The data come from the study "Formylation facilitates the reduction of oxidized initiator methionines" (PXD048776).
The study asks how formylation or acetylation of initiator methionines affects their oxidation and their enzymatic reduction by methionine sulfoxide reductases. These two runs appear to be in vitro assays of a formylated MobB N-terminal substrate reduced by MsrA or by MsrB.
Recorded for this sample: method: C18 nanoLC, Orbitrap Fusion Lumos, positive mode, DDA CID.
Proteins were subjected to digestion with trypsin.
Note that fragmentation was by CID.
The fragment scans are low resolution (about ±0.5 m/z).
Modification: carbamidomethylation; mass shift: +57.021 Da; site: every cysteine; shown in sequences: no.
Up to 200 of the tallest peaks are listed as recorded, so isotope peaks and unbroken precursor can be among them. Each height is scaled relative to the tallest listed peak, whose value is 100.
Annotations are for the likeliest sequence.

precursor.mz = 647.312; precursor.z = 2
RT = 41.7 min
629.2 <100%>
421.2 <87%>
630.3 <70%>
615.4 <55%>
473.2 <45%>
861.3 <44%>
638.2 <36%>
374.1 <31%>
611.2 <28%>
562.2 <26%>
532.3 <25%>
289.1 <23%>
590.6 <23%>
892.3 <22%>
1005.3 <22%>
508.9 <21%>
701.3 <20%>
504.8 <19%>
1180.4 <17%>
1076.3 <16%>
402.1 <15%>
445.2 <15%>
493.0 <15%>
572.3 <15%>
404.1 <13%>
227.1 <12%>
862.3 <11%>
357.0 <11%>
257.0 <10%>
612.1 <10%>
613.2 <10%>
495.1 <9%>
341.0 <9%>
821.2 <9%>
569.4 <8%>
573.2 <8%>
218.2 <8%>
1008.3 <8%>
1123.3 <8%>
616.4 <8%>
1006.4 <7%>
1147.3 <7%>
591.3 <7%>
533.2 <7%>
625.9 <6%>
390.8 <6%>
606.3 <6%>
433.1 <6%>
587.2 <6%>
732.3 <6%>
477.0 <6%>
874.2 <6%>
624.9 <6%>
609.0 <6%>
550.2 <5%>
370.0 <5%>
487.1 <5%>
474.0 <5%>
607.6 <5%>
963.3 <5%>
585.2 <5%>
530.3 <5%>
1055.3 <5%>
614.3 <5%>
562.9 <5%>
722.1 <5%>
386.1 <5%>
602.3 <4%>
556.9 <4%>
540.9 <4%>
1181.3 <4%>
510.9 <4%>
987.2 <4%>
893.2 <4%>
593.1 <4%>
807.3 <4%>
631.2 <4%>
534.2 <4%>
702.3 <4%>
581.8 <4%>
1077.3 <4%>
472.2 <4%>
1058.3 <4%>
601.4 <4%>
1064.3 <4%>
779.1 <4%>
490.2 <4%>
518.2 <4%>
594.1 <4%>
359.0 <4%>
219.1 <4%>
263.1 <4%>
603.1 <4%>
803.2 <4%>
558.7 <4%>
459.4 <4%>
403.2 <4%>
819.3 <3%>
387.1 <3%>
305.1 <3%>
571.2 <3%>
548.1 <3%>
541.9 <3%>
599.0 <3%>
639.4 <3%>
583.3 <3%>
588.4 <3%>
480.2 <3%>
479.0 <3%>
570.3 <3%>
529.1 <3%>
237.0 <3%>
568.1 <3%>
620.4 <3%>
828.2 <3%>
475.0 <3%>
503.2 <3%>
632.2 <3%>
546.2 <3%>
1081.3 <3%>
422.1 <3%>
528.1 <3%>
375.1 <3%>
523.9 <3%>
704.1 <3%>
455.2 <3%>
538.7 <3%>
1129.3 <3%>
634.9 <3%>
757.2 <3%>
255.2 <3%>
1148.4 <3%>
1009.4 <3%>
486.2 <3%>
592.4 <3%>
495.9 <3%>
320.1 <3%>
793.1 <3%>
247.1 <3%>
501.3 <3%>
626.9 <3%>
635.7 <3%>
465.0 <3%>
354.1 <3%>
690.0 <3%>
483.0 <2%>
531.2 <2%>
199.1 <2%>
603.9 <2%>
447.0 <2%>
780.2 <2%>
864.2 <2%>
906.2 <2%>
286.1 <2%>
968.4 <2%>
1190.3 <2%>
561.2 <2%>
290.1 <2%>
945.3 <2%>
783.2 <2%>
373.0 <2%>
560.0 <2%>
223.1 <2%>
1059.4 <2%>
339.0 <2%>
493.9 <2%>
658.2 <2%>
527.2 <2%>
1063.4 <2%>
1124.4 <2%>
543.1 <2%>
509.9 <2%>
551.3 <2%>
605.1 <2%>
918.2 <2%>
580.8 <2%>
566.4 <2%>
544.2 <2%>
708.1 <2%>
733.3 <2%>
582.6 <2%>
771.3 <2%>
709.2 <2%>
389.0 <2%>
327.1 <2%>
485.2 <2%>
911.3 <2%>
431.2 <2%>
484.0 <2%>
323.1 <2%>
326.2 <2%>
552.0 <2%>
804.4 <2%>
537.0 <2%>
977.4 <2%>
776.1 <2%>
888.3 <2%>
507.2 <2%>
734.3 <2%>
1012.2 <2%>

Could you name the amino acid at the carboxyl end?
K, lysine.

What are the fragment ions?
- 473.2: y(5)
- 861.3: y(8)
- 638.2: parent-H2O^2
- 562.2: y(10)^2
- 289.1: y(3)
- 590.6: y(11)^2
- 892.3: b(8)
- 1005.3: b(9)
- 701.3: y(7)
- 504.8: y(9)^2
- 1180.4: y(11)
- 1076.3: b(10)
- 402.1: y(4)
- 572.3: y(6)
- 862.3: y(8) 13C
- 821.2: b(7)
- 1008.3: y(9)
- 1006.4: b(9) 13C
- 433.1: b(4)
- 874.2: b(8)-H2O
- 474.0: y(5) 13C
- 722.1: b(6)
- 1181.3: y(11) 13C
- 893.2: b(8) 13C
- 593.1: b(5)
- 702.3: y(7) 13C
- 1077.3: b(10) 13C
- 1058.3: b(10)-H2O
- 803.2: b(7)-H2O
- 403.2: y(4) 13C
- 704.1: b(6)-H2O
- 1009.4: y(9) 13C
- 286.1: b(3)
- 1059.4: b(10)-H2O 13C

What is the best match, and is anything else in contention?
IGDM[Oxidation]CEVALAAK - 99%